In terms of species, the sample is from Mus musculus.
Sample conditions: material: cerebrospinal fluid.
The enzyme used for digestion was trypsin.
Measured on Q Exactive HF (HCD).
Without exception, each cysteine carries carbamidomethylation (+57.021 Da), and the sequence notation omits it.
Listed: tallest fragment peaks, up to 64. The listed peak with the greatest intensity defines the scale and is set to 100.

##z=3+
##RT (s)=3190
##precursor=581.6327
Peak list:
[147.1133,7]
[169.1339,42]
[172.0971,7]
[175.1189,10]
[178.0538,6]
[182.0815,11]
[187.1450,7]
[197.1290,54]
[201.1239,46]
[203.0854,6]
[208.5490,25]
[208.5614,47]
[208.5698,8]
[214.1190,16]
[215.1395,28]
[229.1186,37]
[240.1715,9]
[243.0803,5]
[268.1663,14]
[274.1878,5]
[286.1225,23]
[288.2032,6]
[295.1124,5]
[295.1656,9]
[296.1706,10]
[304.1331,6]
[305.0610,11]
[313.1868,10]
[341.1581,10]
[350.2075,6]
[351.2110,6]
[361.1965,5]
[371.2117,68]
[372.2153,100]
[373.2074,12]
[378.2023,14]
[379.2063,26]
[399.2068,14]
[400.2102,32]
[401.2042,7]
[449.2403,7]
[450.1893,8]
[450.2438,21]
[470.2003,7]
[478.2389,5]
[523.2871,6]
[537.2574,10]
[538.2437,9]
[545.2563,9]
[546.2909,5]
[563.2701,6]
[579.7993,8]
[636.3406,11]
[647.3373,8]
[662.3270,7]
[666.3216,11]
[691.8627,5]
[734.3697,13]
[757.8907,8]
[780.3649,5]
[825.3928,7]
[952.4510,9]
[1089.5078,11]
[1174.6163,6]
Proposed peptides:
1) VEVNVIHTANPVEHAN 99%
Chemical formula: C75H119N23O25
Calculated monoisotopic mass: 1741.8747 Da
Intensity explained: 17%
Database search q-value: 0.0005
Protein: Calsyntenin-1 (Clstn1, Q9EPL2)
Protein positions: 808-823
Taxon: Mus musculus
Neutral mass: 1741.876 Da
Peptide ends: one end was not made by the enzyme
Stretches of unproven order: V1-E2, V3-I6, T8-A9, H14-N16
Labelled peaks:
201.1239  a2
229.1186  b2
1089.5078  y10
666.3216  y6
341.1581  y3
952.4510  y9
545.2563  y10^2
757.8907  y14^2
470.2003  y4
523.2871  b5-18
1174.6163  b11
780.3649  y7